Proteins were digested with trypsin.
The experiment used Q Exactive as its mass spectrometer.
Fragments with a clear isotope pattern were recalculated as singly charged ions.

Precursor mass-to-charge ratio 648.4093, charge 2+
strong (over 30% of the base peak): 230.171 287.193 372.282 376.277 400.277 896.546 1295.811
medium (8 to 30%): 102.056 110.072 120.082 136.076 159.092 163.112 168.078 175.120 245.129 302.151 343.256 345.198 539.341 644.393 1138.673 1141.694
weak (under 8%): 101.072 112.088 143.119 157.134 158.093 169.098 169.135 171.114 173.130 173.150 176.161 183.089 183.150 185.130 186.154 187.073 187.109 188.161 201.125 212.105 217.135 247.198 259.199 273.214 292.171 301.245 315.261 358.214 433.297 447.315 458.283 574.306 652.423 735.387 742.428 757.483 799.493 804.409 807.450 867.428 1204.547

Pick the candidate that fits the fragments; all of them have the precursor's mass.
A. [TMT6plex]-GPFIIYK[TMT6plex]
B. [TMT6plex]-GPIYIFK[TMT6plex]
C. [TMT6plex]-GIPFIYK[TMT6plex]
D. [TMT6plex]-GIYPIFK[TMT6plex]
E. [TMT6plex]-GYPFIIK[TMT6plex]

[TMT6plex]-GIPFIYK[TMT6plex], labeled C. Count of matched b and y ions: 6 for A, 3 for B, 9 for C, 4 for D and 3 for E.

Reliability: 99%
Identified fragments: immonium F at 120.082, immonium Y at 136.076, intact tag at 230.171, a1 at 259.199, b1 at 287.193, int(IPF) at 358.214, a2 at 372.282, y1 at 376.277, b2 at 400.277, y2 at 539.341, b4 at 644.393, y3 at 652.423, b5 at 757.483, y4 at 799.493, y5 at 896.546, prec at 1295.811